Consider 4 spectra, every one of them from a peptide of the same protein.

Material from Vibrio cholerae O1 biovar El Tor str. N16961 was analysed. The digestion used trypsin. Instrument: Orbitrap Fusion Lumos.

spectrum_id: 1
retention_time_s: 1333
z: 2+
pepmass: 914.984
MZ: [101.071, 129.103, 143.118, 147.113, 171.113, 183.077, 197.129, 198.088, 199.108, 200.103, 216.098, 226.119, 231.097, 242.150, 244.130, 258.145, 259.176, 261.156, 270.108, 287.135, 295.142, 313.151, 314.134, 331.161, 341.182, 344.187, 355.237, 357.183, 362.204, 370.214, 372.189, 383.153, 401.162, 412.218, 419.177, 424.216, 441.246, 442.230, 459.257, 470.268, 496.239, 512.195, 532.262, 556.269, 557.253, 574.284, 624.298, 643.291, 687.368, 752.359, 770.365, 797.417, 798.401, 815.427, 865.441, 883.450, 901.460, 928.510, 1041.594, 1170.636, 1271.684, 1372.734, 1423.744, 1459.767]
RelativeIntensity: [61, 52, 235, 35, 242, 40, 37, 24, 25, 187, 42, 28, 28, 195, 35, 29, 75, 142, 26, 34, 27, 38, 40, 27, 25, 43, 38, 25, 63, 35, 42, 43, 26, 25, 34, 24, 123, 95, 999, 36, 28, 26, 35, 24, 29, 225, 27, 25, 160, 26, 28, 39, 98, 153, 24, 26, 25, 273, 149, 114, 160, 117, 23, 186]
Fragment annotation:
459.257 → y4
928.510 → y8
171.113 → b2
143.118 → a2
574.284 → y5
242.150 → b3
200.103 → internal AQ
1459.767 → y13
1271.684 → y11
687.368 → y6
815.427 → y7
1041.594 → y9
261.156 → y2
441.246 → y4-H2O
1372.734 → y12
1170.636 → y10
798.401 → y7-NH3
442.230 → y4-NH3
362.204 → y3
101.071 → imm(Q)
129.103 → y1-H2O
216.098 → internal QS
314.134 → internal DPT
797.417 → y7-H2O
313.151 → internal PTN
355.237 → internal ILQ
244.130 → y2-NH3
147.113 → y1
419.177 → internal STTE
287.135 → internal AQS
557.253 → y5-NH3
231.097 → internal TE
770.365 → b8-H2O
295.142 → internal PTN-H2O
883.450 → b9-H2O
901.460 → b9
199.108 → internal PT
556.269 → y5-H2O
198.088 → internal QS-H2O
Interpretation: GLAQSTTEILQLDPTNK
Confidence: 0.99

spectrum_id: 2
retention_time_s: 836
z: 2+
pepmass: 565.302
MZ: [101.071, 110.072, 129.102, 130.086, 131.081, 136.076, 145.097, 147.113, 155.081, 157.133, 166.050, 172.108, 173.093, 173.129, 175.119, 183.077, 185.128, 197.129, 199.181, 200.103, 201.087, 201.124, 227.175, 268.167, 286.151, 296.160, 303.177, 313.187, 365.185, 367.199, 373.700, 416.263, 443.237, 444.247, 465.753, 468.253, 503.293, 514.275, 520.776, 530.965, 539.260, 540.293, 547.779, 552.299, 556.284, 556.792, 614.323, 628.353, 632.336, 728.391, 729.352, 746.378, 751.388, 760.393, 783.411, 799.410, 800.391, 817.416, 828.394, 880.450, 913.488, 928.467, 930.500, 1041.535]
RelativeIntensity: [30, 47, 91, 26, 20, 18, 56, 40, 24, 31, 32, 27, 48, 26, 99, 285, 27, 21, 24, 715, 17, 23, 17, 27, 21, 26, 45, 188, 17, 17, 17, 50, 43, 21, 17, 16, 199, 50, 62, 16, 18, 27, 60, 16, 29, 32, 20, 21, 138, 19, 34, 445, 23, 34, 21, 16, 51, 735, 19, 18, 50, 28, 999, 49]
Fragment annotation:
930.500 → y8
817.416 → y7
200.103 → b2
746.378 → y6
183.077 → b2-NH3
503.293 → y4
313.187 → b3
632.336 → y5
175.119 → y1
520.776 → y9-H2O(2+)
800.391 → y7-NH3
416.263 → y3
1041.535 → y9-NH3
303.177 → y2
729.352 → y6-NH3
556.792 → precursor-NH3(2+)
157.133 → internal LA-CO
101.071 → imm(Q)
172.108 → a2
185.128 → internal LA
173.129 → internal SL-CO
296.160 → b3-NH3
201.124 → internal SL
286.151 → y2-NH3
614.323 → y5-H2O
367.199 → b4-NH3
465.753 → y8(2+)
799.410 → y7-H2O
Interpretation: AQLANESLQR
Confidence: 0.99

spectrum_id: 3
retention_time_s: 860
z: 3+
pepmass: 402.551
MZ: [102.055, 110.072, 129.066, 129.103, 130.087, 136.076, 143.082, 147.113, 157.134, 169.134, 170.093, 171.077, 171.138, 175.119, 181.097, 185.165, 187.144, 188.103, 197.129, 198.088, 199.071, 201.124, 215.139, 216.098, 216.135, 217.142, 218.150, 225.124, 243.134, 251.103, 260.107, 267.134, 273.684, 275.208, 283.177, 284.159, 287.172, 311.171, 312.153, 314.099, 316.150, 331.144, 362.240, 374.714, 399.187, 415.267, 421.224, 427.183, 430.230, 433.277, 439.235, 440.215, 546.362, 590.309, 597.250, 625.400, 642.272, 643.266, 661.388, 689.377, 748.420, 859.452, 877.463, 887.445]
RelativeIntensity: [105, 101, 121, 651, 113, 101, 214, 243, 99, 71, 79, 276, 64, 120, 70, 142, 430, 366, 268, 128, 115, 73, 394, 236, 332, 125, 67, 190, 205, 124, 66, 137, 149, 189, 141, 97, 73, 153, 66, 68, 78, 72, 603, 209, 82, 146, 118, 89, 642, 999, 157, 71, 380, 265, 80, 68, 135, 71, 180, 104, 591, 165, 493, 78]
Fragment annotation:
433.277 → y4
129.103 → y1-H2O
430.230 → y8-H2O(2+)
362.240 → y3
748.420 → y7
877.463 → y8
187.144 → internal TI-CO
215.139 → internal TI
546.362 → y5
188.103 → a2
216.135 → internal SK
197.129 → internal TI-H2O
147.113 → y1
216.098 → b2
374.714 → y7(2+)
243.134 → internal IE
225.124 → internal IE-H2O
275.208 → y2
661.388 → y6
859.452 → y8-H2O
439.235 → y8(2+)
311.171 → b3-H2O
273.684 → y5(2+)
415.267 → y4-H2O
642.272 → b6-H2O
198.088 → b2-H2O
217.142 → y4(2+)
199.071 → b2-NH3
130.087 → y1-NH3
102.055 → imm(E)
316.150 → internal SDL
287.172 → internal ASK
440.215 → b4-H2O
312.153 → b3-NH3
Interpretation: NTIESDLASKK
Confidence: 0.99

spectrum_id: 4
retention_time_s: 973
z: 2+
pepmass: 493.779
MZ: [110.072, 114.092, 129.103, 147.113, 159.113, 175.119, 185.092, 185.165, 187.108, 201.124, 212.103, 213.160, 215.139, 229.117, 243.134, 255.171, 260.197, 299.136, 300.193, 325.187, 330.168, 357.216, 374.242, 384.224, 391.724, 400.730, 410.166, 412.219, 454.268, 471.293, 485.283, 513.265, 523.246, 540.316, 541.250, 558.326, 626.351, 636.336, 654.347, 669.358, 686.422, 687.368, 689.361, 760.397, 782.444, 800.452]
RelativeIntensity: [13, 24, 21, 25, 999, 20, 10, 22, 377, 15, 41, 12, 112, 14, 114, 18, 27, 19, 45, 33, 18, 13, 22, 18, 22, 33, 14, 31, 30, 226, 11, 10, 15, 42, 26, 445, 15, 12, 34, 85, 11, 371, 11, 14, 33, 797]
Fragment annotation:
159.113 → a2
800.452 → y7
558.326 → y5
187.108 → b2
687.368 → y6
471.293 → y4
243.134 → internal LE
215.139 → internal LE-CO
669.358 → y6-H2O
300.193 → b3
540.316 → y5-H2O
212.103 → internal PN
325.187 → internal PNL
782.444 → y7-H2O
400.730 → y7(2+)
412.219 → internal SPNL
454.268 → y4-NH3
260.197 → y2
147.113 → y1
185.165 → internal VL-CO
374.242 → y3
391.724 → y7-H2O(2+)
129.103 → y1-H2O
299.136 → internal SPN
330.168 → internal LES
357.216 → y3-NH3
213.160 → internal VL
185.092 → internal SP
Interpretation: SVLESPNLK
Confidence: 0.99

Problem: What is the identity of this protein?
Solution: Methyl-accepting chemotaxis protein (VC_2161, Q9KQ43).

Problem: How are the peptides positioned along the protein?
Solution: NTIESDLASKK (51-61), GLAQSTTEILQLDPTNK (62-78), SVLESPNLK (83-91), AQLANESLQR (541-550).

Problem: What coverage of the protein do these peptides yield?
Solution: Sequence coverage: 47/623 residues, 8%.